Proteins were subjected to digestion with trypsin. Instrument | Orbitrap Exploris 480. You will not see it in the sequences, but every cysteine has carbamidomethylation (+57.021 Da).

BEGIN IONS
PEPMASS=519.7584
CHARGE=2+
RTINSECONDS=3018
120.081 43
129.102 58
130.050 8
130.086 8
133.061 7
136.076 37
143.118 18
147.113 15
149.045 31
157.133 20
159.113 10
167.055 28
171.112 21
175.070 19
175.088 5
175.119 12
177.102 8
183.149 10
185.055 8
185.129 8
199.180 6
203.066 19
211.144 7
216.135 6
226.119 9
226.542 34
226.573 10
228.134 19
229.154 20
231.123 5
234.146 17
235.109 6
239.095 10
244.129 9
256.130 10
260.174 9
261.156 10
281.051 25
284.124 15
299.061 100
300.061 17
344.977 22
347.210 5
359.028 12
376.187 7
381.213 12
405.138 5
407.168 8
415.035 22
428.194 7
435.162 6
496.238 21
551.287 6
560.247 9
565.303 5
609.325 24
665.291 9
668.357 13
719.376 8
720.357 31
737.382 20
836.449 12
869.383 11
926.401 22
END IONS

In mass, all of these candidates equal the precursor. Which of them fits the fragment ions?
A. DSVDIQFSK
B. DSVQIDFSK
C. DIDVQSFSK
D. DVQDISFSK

Answer: B
Matched fragment ions of the b and y series: 6 for A, 8 for B, 3 for C and 3 for D.

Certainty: 99%
Ions assigned:
y1	147.113
y2	234.146
y3	381.213
y4	496.238
y5	609.325
y6	737.382
y7	836.449
b2	203.066
y1-H2O	129.102
y1-NH3	130.086
y2-H2O	216.135
y6-H2O	719.376
y6-NH3	720.357
b2-H2O	185.055
b3-H2O	284.124
a2	175.070
IDF internal	376.187
imm F	120.081